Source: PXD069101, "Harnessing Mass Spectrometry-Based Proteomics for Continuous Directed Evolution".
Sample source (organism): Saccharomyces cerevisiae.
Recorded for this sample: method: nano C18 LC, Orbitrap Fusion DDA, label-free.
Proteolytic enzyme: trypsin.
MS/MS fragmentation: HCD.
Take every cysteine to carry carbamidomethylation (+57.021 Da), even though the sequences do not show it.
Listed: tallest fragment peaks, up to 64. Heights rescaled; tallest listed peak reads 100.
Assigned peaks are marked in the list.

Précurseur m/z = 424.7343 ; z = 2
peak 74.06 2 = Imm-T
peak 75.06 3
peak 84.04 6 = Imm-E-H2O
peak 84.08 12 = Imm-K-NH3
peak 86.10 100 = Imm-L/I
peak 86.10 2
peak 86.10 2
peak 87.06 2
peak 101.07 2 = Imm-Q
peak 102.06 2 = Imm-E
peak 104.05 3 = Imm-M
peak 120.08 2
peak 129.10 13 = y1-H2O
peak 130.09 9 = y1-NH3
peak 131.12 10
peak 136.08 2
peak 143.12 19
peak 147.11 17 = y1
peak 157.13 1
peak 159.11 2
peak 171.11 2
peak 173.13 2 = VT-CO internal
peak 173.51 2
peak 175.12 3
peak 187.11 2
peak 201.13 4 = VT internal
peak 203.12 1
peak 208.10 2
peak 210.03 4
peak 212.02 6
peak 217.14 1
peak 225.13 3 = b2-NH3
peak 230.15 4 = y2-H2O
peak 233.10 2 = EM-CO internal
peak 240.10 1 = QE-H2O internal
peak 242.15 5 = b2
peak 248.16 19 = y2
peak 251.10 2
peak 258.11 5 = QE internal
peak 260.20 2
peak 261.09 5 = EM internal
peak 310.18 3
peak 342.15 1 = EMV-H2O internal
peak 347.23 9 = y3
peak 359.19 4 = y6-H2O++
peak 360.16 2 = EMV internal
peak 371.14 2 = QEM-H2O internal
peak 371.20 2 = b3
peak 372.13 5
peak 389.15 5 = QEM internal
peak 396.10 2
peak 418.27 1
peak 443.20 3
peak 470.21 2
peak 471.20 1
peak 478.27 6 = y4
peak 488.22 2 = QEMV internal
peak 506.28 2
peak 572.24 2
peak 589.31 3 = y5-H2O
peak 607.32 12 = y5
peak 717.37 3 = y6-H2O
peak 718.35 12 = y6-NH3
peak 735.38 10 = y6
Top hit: IQEMVTK (firm, 99%)
PTMs: none
Formula: C36H65N9O12S
Intensity explained: 76%
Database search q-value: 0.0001
Taxon: Saccharomyces cerevisiae
Residues whose order the peaks leave open: none